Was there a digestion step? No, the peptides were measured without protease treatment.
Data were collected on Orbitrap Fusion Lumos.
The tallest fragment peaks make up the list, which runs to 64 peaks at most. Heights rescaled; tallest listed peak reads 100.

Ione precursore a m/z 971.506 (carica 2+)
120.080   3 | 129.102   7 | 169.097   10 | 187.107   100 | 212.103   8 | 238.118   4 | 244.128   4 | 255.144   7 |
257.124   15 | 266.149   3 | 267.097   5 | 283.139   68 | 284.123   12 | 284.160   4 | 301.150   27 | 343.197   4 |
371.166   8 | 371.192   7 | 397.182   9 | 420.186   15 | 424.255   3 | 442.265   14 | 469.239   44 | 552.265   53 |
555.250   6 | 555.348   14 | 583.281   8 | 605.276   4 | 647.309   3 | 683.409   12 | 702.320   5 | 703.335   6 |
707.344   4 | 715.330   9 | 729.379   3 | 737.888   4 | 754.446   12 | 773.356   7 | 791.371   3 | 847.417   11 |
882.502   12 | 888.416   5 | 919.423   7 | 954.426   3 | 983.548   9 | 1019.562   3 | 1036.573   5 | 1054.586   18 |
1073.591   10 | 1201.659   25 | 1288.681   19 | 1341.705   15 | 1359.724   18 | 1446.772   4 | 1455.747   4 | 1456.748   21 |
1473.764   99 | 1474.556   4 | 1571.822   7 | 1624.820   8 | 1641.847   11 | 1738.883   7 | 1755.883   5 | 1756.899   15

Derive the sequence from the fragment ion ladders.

The precursor at m/z 971.506, charge 2+, has a neutral mass of 1940.997 Da.

y ions, from the C-terminus, starting at water plus a proton (19.018):
y2 187.107: +168.089 = possibly A + P (order not shown)
y3 301.150: +114.043 = N
y5 469.239: +168.089 = possibly A + P (order not shown)
y6 583.281: +114.042 = N
y 888.416: +305.135 = a stretch of undetermined residues
Difference between MH+ and the last y ion: 1053.59 = a stretch of undetermined residues

In the b series, reading runs from the N-terminus and begins at a proton (1.007):
b 343.197: +342.190 = possibly R + W (order not shown)
b 442.265: +99.068 = V
b 555.348: +113.083 = L/I
b 683.409: +128.061 = Q
b 754.446: +71.037 = A
b 882.502: +128.056 = Q
b 983.548: +101.046 = T
b 1054.586: +71.038 = A
b 1201.659: +147.073 = F
b 1288.681: +87.022 = S
b 1359.724: +71.043 = A
b 1473.764: +114.040 = N
b 1641.847: +168.083 = possibly A + P (order not shown)
b 1755.883: +114.036 = N
MH+ minus water minus the last b ion: 168.11 = a stretch of undetermined residues

Combined: <gap 342.190>VLQAQTAFSAN<gap 168.083>N<gap 168.089>. These steps give only the mass of each gap. L stands for leucine or isoleucine, which have the same mass.

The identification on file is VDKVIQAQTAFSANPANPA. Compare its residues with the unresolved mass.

VDK weighs 342.190, for the gap of 342.190.
PA weighs 168.090, for the gap of 168.083.
PA weighs 168.090, for the gap of 168.089.
Its calculated mass is 1940.996 Da, and the precursor gives 1940.997.

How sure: 99%
Peak annotations: 120.080 (immonium F) | 169.097 (y2-H2O) | 187.107 (y2) | 212.103 (internal NP) | 244.128 (internal DK) | 283.139 (y3-H2O) | 284.123 (y3-NH3) | 301.150 (y3) | 343.197 (b3) | 397.182 (internal NPAN) | 420.186 (internal FSAN) | 424.255 (b4-H2O) | 442.265 (b4) | 469.239 (y5) | 555.348 (b5) | 583.281 (y6) | 683.409 (b6) | 754.446 (b7) | 882.502 (b8) | 888.416 (y9) | 983.548 (b9) | 1036.573 (b10-H2O) | 1054.586 (b10) | 1201.659 (b11) | 1288.681 (b12) | 1341.705 (b13-H2O) | 1359.724 (b13) | 1455.747 (b14-H2O) | 1456.748 (b14-NH3) | 1473.764 (b14) | 1624.820 (b16-NH3) | 1641.847 (b16) | 1738.883 (b17-NH3) | 1755.883 (b17)